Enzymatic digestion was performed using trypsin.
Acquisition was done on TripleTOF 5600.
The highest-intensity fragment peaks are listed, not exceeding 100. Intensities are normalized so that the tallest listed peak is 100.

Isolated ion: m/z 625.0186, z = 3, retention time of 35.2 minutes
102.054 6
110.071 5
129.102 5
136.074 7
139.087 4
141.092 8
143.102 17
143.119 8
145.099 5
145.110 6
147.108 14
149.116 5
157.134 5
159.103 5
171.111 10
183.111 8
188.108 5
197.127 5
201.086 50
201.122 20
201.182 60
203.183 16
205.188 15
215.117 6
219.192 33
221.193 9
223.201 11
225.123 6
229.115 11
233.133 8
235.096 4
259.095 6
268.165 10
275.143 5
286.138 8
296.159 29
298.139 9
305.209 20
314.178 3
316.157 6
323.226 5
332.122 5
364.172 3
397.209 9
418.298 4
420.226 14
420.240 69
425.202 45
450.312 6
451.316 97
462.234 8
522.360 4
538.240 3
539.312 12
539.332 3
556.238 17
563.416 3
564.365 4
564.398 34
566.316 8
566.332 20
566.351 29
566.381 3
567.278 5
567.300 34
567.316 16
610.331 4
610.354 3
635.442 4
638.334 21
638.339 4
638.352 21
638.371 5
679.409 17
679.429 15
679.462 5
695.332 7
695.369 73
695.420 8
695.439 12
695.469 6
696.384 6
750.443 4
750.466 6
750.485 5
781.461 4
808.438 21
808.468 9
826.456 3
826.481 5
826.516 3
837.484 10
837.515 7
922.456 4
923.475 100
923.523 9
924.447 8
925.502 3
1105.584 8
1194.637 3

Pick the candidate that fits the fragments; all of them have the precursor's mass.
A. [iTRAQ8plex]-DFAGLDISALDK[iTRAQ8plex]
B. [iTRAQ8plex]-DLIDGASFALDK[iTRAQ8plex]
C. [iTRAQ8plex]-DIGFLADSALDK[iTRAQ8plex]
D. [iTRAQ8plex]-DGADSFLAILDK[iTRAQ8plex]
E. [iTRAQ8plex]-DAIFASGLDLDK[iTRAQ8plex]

Candidate A: [iTRAQ8plex]-DFAGLDISALDK[iTRAQ8plex].

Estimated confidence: 99%
Peak annotations:
923.475  b6
451.316  y1
695.369  b4
420.240  b1
567.300  b2
566.351  y2
808.438  b5
679.429  y3
539.312  a2
837.484  y5
286.138  internal GLD
1105.584  b8-H2O
750.466  y4
638.339  b3
1194.637  b9
610.354  a3